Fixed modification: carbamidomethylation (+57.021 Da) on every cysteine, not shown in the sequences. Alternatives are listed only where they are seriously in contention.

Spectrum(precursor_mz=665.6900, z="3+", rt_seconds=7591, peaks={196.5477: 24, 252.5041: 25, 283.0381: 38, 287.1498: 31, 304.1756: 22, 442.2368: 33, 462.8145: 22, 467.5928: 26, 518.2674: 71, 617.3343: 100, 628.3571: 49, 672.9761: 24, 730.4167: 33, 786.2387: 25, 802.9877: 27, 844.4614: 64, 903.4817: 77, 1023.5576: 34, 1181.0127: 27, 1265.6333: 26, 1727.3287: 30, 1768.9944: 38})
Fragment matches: 518.27 [y5]; 617.33 [y6]; 730.42 [y7]; 844.46 [y8]; 304.18 [b2]; 628.36 [b5]; 903.48 [b7]; 1265.63 [b10]; 287.15 [b2-NH3]
ID: FRPNIFQFTNIVSNAAR (0.90)
PTMs: none
Formula: C91H139N27O24
Precursor mass error: -0.2 ppm
Species: Sparus aurata
Measured neutral mass: 1994.048 Da
Residues whose order the peaks leave open: F1-R2, P3-I5, F6-Q7, F8-T9, S13-R17

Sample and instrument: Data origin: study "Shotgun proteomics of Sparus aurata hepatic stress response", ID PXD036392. The material is from Sparus aurata. Conditions of this sample: material: liver; trial: hypoxia; time: 48 h. enzyme=trypsin. Instrument for these spectra: Q Exactive.